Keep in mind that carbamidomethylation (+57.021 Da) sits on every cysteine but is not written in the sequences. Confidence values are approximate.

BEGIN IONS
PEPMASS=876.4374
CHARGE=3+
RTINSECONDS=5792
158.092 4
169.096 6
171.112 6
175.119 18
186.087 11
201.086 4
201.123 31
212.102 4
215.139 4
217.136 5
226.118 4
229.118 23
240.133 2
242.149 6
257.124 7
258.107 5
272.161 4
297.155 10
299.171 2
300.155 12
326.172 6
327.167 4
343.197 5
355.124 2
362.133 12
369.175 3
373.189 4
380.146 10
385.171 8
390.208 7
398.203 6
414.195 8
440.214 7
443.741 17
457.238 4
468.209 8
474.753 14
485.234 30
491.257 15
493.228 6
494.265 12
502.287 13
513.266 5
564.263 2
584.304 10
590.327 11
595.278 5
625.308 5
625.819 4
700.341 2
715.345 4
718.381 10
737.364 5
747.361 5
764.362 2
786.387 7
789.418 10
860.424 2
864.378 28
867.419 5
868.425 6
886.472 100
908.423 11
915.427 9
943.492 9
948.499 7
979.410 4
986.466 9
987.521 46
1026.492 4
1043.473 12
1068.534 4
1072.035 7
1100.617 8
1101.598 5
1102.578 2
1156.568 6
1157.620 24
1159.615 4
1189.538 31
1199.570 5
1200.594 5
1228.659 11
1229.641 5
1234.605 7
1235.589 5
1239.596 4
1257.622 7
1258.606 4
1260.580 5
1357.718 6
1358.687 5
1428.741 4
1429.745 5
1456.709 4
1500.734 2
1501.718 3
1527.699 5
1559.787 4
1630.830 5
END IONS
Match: DIANAPSAEKAMAEAGITPAQVTGTGR - 0.99
Elemental formula: C109H183N33O40S
Monoisotopic mass: 2626.3021 Da
Intensity explained: 63%
Peaks accounted for: y1-NH3 158.09, int(AP) 169.10, int(GI) 171.11, y1 175.12, int(AN) 186.09, int(AE) 201.09, a2 201.12, int(IT) 215.14, b2 229.12, int(AGI) 242.15, int(ANA) 257.12, int(EAG) 258.11, a3 272.16, int(PAQ) 297.16, int(IAN) 299.17, b3 300.16, int(APSA) 327.17, int(AGIT) 343.20, y4-NH3 373.19, int(PSAE) 385.17, y4 390.21, int(TPAQ) 398.20, b4 414.20, y9++ 443.74, a5 457.24, b5-NH3 468.21, b5 485.23, y5 491.26, y10++ 494.27, int(PSAEK) 513.27, int(PSAEKA) 584.30, y6 590.33, b14++ 700.34, y7 718.38, b16++ 764.36, y8 789.42, y9 886.47, y10 987.52, b11 1068.53, y22++ 1072.04, y11 1100.62, y12 1157.62, b12 1199.57, y13 1228.66, y14 1357.72, y15 1428.74, y15 M+1 1429.75, b16 1527.70, y16 1559.79, y17 1630.83
Probably mixed in: DTYLAPIDPNFGGCGR, 2+, precursor 876.90. Ions: b3 380.15, b4 493.23, b5 564.26, y8 864.38, y9 979.41, y11 1189.54, y12 1260.58

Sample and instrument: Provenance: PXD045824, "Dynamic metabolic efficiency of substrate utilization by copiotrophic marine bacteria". The study covers Alteromonas macleodii and Ruegeria pomeroyi DSS-3. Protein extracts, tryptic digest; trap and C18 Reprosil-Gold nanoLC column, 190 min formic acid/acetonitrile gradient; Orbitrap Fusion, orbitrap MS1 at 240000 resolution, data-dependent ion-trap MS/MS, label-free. The sample: strain: DSS-3; material: cells; medium: acetate. The protease here was trypsin. Spectrometer: Orbitrap Fusion.